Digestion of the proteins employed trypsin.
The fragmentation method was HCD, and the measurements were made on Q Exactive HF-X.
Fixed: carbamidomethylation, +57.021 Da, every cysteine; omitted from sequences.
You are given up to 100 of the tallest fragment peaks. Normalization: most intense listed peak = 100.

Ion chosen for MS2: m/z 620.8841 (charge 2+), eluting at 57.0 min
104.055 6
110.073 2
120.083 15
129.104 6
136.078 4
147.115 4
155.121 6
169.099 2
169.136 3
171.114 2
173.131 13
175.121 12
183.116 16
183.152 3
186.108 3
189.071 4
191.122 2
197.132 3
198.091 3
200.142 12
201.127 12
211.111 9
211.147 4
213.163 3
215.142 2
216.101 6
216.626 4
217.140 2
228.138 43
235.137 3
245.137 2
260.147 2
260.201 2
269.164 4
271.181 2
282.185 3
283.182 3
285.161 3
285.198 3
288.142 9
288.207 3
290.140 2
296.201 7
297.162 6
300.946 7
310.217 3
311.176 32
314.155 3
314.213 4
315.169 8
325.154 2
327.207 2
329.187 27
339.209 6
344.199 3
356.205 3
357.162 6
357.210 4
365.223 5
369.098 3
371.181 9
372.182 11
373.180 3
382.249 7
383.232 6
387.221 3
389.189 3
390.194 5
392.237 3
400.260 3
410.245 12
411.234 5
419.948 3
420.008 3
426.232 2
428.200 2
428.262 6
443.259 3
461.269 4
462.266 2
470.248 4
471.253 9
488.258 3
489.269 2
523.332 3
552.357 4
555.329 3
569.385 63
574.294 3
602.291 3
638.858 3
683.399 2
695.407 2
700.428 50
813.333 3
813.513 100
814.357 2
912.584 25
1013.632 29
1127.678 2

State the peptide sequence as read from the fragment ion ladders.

The neutral mass is 1239.754 Da for the 2+ precursor at m/z 620.8841.

Series: y; read from: C-terminus; start: water plus a proton (19.018):
y1 175.121: +156.103 = R
y2 288.207: +113.086 = L/I
y? 569.385: +281.178 = residues left unassigned
y? 700.428: +131.043 = M
y? 813.513: +113.085 = L/I
y? 912.584: +99.071 = V
y? 1013.632: +101.048 = T
y? 1127.678: +114.046 = N
Last y ion to whole peptide (MH+): 113.08 = L/I

Start at 1.007 (a proton) and follow the b series from the N-terminus:
b2 228.138: +227.131 = a gap that fits A + R, or L/I + N, or Q + V (order open)
b3 329.187: +101.049 = T

Partial sequence: LNTVLM[281.178 Da]LR. Each L may be isoleucine.

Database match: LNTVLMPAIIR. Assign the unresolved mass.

281.178: PAI, 281.174 by calculation
The peptide's calculated mass is 1239.737 Da.

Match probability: 99%
Fragment matches: 104.055 [immonium M]; 169.099 [int. PA]; 173.131 [int. TV-CO]; 175.121 [y1]; 183.116 [int. TV-H2O]; 198.091 [int. NT-H2O]; 200.142 [a2]; 201.127 [int. TV]; 211.111 [b2-NH3]; 213.163 [int. VL]; 216.101 [int. NT]; 217.140 [int. LM-CO]; 228.138 [b2]; 245.137 [int. LM]; 271.181 [y2-NH3]; 282.185 [int. PAI]; 285.198 [y5++]; 288.207 [y2]; 296.201 [int. TVL-H2O]; 297.162 [int. NTV-H2O]; 311.176 [b3-H2O]; 314.213 [int. TVL]; 315.169 [int. NTV]; 329.187 [b3]; 410.245 [b4-H2O]; 411.234 [b4-NH3]; 523.332 [b5-H2O]; 552.357 [y5-NH3]; 569.385 [y5]; 683.399 [y6-NH3]; 700.428 [y6]; 813.513 [y7]; 912.584 [y8]; 1013.632 [y9]; 1127.678 [y10]